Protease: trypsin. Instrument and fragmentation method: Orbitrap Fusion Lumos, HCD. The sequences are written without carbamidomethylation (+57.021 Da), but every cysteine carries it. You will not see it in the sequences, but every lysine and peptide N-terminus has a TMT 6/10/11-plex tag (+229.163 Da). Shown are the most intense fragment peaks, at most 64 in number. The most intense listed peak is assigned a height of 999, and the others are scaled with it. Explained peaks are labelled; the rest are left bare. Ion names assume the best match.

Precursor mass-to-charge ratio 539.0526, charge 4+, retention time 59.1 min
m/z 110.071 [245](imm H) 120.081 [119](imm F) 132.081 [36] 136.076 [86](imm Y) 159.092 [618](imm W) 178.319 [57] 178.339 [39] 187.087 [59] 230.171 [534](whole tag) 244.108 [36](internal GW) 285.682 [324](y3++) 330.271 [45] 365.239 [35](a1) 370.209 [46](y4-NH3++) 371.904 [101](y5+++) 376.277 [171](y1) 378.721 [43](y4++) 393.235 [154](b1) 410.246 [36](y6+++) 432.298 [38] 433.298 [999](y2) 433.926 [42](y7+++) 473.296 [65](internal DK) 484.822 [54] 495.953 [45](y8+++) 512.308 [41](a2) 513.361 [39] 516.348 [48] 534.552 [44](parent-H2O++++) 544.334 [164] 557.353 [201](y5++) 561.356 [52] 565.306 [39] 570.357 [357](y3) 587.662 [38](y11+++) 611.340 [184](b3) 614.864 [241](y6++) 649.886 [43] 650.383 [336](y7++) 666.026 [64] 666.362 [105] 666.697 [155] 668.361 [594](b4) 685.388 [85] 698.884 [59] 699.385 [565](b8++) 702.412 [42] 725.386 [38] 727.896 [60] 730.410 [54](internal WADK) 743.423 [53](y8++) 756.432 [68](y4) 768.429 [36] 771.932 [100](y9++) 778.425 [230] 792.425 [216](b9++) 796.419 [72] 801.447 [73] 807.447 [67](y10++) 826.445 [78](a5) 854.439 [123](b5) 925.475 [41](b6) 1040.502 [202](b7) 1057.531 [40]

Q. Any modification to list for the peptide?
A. Modifications to report: none.

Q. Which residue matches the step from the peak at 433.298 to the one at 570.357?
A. gap=137.059; residue=histidine (H); residue mass=137.059

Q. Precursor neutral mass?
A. It comes to 2152.181 Da, via (m/z − 1.00728) × 4.

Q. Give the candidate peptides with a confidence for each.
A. {"YFAGWADKWHGK": 0.99}

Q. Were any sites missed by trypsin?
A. The chain stayed uncut after K8, which makes 1.

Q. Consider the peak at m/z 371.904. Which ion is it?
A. m/z 371.904 = y5+++; the last 5 residues (KWHGK), charge 3+.